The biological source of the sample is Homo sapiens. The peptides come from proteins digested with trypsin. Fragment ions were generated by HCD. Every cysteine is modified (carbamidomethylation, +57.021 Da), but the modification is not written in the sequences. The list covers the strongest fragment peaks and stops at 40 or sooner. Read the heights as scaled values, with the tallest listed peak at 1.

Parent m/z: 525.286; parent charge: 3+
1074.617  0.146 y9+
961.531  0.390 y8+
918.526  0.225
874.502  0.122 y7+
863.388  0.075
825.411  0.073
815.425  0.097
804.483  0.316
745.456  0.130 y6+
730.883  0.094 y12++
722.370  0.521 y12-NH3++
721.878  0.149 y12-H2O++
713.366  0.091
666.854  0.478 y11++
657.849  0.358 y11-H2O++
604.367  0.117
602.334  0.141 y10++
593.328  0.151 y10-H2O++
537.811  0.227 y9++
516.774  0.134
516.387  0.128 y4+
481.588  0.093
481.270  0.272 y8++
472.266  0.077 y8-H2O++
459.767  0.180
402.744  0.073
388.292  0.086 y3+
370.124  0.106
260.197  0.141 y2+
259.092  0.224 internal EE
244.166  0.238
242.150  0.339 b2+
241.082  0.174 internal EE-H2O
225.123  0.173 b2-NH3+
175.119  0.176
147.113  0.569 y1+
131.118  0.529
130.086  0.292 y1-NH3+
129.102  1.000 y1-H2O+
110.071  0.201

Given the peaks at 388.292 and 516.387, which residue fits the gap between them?
The separation is 128.095, consistent with lysine (K) at residue mass 128.095.

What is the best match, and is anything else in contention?
LQEELSENDKKIK 99%

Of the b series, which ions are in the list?
b2.

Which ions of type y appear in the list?
y1, y2, y3, y4, y6, y7, y8, y9, y10, y11 and y12.

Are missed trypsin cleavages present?
2; cleavage was missed after K10 and K11.